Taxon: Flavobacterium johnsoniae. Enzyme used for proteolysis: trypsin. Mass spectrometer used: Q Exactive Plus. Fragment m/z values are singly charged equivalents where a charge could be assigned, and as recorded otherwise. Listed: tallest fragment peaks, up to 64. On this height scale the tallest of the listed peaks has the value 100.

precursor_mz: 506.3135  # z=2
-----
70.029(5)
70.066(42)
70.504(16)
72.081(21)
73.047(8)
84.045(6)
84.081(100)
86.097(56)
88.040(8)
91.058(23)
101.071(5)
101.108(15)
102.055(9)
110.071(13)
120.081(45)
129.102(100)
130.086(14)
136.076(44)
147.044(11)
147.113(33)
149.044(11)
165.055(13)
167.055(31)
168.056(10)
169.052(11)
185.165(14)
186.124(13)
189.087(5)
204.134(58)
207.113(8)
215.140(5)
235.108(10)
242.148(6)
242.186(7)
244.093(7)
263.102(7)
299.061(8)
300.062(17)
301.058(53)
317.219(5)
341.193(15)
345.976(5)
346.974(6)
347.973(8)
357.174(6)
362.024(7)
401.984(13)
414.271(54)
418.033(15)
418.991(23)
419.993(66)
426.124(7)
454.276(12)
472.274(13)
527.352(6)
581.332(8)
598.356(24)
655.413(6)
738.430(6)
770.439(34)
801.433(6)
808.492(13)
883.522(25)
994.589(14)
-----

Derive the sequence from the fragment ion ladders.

The precursor at m/z 506.3135 with charge 2+ has a neutral mass of 1010.612 Da.

Here is the y series, read from the C-terminus and starting from water plus a proton (19.018):
y1 147.113: +128.095 = K
y2 204.134: +57.021 = G
y3 317.219: +113.085 = L/I
y4 414.271: +97.052 = P
y5 527.352: +113.081 = L/I
y6 655.413: +128.061 = Q
y7 770.439: +115.026 = D
y8 883.522: +113.083 = L/I
Last y -> MH+ (whole peptide): 128.10 = K

b series (read from the N-terminus; start 1.007, a proton):
b2 242.186: +241.179 = a gap that may be K + L/I (this step gives no order)
b(n) 598.356: +356.170 = a stretch that the mass alone does not identify
b(n) 808.492: +210.136 = a gap that may be L/I + P (this step gives no order)
Mass difference, last b ion to MH+ minus H2O: 185.12 = a gap that may be G + K (this step gives no order)

The match is the peptide KLDQLPIGK. Its calculated mass is 1010.612 Da. Caveat: nothing in these steps tells L from I.

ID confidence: secure
Peak assignments: 147.113 y1+ | 204.134 y2+ | 317.219 y3+ | 414.271 y4+ | 527.352 y5+ | 655.413 y6+ | 770.439 y7+ | 883.522 y8+ | 242.186 b2+ | 598.356 b5+ | 808.492 b7+ | 129.102 y1-H2O+ | 130.086 y1-NH3+ | 186.124 y2-H2O+ | 581.332 b5-NH3+ | 101.108 a1+ | 357.174 internal LDQ | 70.066 P immonium | 84.045 Q-NH3 immonium | 84.081 K-NH3 immonium | 86.097 L/I immonium | 88.040 D immonium | 101.071 Q immonium